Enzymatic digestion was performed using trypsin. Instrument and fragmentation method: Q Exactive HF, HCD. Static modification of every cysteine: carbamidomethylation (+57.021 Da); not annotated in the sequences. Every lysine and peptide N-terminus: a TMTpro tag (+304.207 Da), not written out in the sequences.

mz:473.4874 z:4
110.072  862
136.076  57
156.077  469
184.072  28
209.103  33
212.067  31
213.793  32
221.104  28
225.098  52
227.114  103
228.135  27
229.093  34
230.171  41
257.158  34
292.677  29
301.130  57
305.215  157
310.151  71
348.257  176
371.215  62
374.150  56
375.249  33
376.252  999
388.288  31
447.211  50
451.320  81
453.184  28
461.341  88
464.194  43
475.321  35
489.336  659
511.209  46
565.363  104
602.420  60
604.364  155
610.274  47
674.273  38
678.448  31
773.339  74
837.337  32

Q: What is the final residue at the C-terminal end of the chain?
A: Histidine, i.e. H.

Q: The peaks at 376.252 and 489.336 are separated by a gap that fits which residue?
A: The interval measures 113.084 and matches leucine or isoleucine (L/I), residue mass 113.084.

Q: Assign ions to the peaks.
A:
156.077 y1 +H
227.114 y2 +A
374.150 y3 +M(+15.99)
511.209 y4 +H
674.273 y5 +Y
837.337 y6 +Y
376.252 b1 +A
489.336 b2 +L
602.420 b3 +L
209.103 y2-H2O
310.151 y3-CH4SO
447.211 y4-CH4SO
610.274 y5-CH4SO
773.339 y6-CH4SO
348.257 a1
461.341 a2
225.098 int. SH
228.135 int. LN
229.093 int. NN
301.130 int. HY
453.184 int. NNSH
464.194 int. HYY
110.072 immonium H
136.076 immonium Y
305.215 cleaved tag

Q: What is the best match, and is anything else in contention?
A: ALLNNSHYYHM(+15.99)AH (0.99)

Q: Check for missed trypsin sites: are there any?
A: Count: 0.